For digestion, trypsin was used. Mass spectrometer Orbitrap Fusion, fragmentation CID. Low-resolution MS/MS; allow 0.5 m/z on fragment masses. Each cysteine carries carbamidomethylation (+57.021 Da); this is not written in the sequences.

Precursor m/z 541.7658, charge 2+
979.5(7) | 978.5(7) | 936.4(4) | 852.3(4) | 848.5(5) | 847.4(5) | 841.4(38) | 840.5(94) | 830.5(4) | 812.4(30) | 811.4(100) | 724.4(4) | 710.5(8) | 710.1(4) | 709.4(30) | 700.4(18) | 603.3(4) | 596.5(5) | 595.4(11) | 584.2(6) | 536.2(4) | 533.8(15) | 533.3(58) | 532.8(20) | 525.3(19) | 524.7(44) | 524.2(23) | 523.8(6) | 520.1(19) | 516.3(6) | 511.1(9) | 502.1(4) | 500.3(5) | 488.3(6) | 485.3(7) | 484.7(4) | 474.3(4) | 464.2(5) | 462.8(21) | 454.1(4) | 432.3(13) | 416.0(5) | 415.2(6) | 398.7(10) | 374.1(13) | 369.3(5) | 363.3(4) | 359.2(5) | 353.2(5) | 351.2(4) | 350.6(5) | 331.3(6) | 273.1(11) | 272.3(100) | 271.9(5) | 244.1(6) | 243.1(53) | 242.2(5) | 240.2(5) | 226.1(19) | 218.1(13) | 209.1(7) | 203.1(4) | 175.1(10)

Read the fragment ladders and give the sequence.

The precursor has m/z 541.7658 and charge 2+, which gives a neutral mass of 1081.517 Da.

Beginning at water plus a proton (19.018), read the y ions from the C-terminus:
y2 218.1: +199.1 = possibly A + K/Q (order not shown)
y3 331.3: +113.2 = L/I
y4 432.3: +101.0 = T
y5 595.4: +163.1 = Y
y6 709.4: +114.0 = N
y7 840.5: +131.1 = M
The gap from the last y ion to the whole peptide (MH+) is 242.0, which corresponds to possibly E + L/I, or K/Q + N (order not shown)

The b ions, taken from the N-terminus, build up from a proton (1.007):
b2 243.1: +242.1 = possibly E + L/I, or K/Q + N (order not shown)
b3 374.1: +131.0 = M
b4 488.3: +114.2 = N
b? 936.4: +448.1 = a gap, not read here
Step from the last b ion to MH+ less water: 128.1 = K/Q

Joining the ladders at b 936.4 and y 218.1: 71.0 = A

Result: <242.1>MNYTLA(K/Q), incomplete where a mass is shown. Any L could be I.

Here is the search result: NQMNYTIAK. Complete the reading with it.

- NQ: calculated 242.102, observed 242.1
Calculated mass 1081.523 Da; observed 1081.517 Da.

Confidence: 99%
Peak labels: 218.1 (y2); 331.3 (y3); 432.3 (y4); 595.4 (y5); 709.4 (y6); 840.5 (y7); 484.7 (y8++); 243.1 (b2); 374.1 (b3); 488.3 (b4); 936.4 (b8); 415.2 (y4-NH3); 226.1 (b2-NH3); 847.4 (b7-H2O); 532.8 (precursor-H2O++); 596.5 (y5 13C); 841.4 (y7 13C)